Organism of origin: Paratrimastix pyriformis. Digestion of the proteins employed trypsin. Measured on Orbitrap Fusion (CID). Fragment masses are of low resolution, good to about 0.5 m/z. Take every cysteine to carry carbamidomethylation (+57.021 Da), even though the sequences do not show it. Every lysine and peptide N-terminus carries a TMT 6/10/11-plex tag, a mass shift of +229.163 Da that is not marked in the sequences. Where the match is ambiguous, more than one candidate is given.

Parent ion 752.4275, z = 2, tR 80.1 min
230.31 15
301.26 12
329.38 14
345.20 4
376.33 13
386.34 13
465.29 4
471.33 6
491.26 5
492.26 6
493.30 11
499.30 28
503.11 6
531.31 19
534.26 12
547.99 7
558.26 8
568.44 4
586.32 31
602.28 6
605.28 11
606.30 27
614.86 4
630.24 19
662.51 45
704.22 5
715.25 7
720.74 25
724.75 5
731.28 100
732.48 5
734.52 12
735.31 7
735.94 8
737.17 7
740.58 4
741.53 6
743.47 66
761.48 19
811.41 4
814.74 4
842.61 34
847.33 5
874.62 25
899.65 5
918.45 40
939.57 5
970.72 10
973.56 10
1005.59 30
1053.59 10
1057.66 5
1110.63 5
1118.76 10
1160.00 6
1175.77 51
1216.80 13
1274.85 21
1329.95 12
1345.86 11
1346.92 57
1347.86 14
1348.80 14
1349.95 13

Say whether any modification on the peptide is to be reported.
No, none to report.

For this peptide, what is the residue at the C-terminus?
Arginine, i.e. R.

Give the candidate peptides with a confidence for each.
VGLSPQQGGYIR
Match confidence: 0.99

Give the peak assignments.
918.45 = y8+ | 1005.59 = y9+ | 1118.76 = y10+ | 1175.77 = y11+ | 329.38 = b1+ | 386.34 = b2+ | 499.30 = b3+ | 586.32 = b4+ | 811.41 = b6+ | 939.57 = b7+ | 1053.59 = b9+ | 1216.80 = b10+ | 1329.95 = b11+ | 491.26 = y4-NH3+ | 568.44 = b4-H2O+ | 301.26 = a1+ | 471.33 = a3+ | 743.47 = precursor-H2O++

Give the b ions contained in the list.
b1, b2, b3, b4, b6, b7, b9, b10 and b11.